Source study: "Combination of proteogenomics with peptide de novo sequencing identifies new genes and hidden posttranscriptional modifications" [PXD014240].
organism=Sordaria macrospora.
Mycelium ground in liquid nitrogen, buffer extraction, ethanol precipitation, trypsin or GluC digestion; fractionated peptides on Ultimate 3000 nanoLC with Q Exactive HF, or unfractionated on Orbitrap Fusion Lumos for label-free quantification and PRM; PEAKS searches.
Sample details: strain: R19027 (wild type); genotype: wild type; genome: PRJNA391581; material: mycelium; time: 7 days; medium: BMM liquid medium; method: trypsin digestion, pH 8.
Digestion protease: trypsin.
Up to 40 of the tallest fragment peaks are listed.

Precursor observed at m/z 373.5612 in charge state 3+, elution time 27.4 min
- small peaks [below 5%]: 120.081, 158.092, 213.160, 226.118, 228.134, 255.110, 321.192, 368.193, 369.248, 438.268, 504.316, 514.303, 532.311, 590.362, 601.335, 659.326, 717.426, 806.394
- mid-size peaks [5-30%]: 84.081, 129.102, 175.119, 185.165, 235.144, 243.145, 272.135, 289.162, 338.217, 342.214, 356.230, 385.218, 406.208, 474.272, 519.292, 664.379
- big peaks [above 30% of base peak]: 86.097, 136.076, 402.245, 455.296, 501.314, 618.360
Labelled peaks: [(175.119, "y1"), (289.162, "y2"), (402.245, "y3"), (501.314, "y4"), (664.379, "y5"), (243.145, "b2"), (356.230, "b3"), (455.296, "b4"), (618.360, "b5"), (717.426, "b6"), (158.092, "y1-NH3"), (272.135, "y2-NH3"), (385.218, "y3-NH3"), (226.118, "b2-NH3"), (338.217, "b3-H2O"), (438.268, "b4-NH3"), (601.335, "b5-NH3"), (590.362, "a5"), (185.165, "internal LV-CO"), (213.160, "internal LV"), (228.134, "internal LN"), (504.316, "internal KLVY"), (84.081, "Imm-K-NH3"), (86.097, "Imm-L/I"), (136.076, "Imm-Y")]
Candidate: NKLVYVLNR (0.99)
Modified residues: none
Molecular formula: C51H87N15O13
Monoisotopic mass: 1117.6608 Da
Mass error: +0.9 ppm
Intensity explained: 88%
Cleavages seen: 7 of 8
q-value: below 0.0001
Species: Sordaria macrospora
Residues the ladder does not order: N1-K2